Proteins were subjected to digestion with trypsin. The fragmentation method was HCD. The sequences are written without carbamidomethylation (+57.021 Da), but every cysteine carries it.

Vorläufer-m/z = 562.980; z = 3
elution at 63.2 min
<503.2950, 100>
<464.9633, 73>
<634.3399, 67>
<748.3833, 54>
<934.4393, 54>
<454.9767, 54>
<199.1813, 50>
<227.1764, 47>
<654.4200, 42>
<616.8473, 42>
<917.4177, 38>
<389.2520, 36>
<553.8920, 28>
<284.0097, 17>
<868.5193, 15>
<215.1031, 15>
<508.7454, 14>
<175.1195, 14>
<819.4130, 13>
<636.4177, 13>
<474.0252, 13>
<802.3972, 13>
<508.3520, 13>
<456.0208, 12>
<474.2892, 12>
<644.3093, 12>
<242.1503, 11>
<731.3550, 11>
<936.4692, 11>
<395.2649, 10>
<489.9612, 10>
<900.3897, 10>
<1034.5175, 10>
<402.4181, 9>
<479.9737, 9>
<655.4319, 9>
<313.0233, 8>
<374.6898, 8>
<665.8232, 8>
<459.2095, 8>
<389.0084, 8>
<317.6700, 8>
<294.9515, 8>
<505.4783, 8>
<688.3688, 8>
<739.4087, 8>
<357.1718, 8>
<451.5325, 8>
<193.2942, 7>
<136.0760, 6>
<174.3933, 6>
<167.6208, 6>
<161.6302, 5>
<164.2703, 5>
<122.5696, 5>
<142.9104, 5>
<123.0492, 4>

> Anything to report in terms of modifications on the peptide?
No, nothing to report.

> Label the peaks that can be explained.
175.1195 = y1+ | 389.2520 = y3+ | 503.2950 = y4+ | 634.3399 = y5+ | 317.6700 = y5++ | 748.3833 = y6+ | 374.6898 = y6++ | 819.4130 = y7+ | 934.4393 = y8+ | 227.1764 = b2+ | 654.4200 = b6+ | 868.5193 = b8+ | 731.3550 = y6-NH3+ | 802.3972 = y7-NH3+ | 917.4177 = y8-NH3+ | 459.2095 = y8-NH3++ | 508.7454 = y9-NH3++ | 665.8232 = y12-NH3++ | 636.4177 = b6-H2O+ | 199.1813 = a2+ | 215.1031 = VD internal | 242.1503 = LQ internal

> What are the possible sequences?
* LLLQSVVDANMNTLR, 99%

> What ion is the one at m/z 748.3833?
That's y6+ at m/z 748.3833, in other words the last 6 residues (NMNTLR), charge 1+.

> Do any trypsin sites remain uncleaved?
No site was missed.